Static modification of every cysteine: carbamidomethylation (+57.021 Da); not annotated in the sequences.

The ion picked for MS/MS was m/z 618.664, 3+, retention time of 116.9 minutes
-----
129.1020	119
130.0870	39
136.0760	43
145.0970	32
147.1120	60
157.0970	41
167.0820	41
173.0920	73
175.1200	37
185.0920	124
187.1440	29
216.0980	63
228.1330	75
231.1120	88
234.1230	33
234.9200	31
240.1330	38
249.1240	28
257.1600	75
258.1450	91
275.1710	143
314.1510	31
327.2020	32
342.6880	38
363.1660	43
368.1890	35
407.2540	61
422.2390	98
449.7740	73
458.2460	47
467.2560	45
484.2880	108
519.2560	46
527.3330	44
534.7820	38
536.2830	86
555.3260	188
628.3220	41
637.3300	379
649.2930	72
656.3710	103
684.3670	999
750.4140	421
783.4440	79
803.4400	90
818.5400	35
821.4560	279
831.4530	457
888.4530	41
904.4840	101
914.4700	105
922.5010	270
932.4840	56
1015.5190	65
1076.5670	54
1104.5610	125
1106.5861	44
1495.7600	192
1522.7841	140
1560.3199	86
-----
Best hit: DRLVAEFTTALTNFQK (99%)
Modified residues: none
Molecular formula: C83H132N22O26
Calculated mass: 1852.9683 Da
Intensity explained: 70%
Bond coverage: 11 of 15
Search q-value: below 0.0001
Residues whose order the peaks leave open: D1-V4, F7-T8
Peaks accounted for:
| m/z | ion |
|---|---|
| 147.1120 | y1 |
| 275.1710 | y2 |
| 422.2390 | y3 |
| 536.2830 | y4 |
| 637.3300 | y5 |
| 750.4140 | y6 |
| 821.4560 | y7 |
| 922.5010 | y8 |
| 484.2880 | b4 |
| 555.3260 | b5 |
| 684.3670 | b6 |
| 342.6880 | b6++ |
| 932.4840 | b8 |
| 1104.5610 | b10 |
| 129.1020 | y1-H2O |
| 130.0870 | y1-NH3 |
| 257.1600 | y2-H2O |
| 258.1450 | y2-NH3 |
| 519.2560 | y4-NH3 |
| 803.4400 | y7-H2O |
| 904.4840 | y8-H2O |
| 368.1890 | b3-NH3 |
| 467.2560 | b4-NH3 |
| 914.4700 | b8-H2O |
| 1015.5190 | b9-H2O |
| 527.3330 | a5 |
| 656.3710 | a6 |
| 1076.5670 | a10 |
| 145.0970 | int TA-CO |
| 173.0920 | int TA |
| 216.0980 | int TN |
| 231.1120 | int FT-H2O |
| 249.1240 | int FT |
| 363.1660 | int TNF |

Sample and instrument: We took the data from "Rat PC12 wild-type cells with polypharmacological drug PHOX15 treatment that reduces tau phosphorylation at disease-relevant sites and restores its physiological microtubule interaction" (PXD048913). The biological source of the sample is Rattus norvegicus. Enzyme: trypsin. Acquisition instrument: Q Exactive.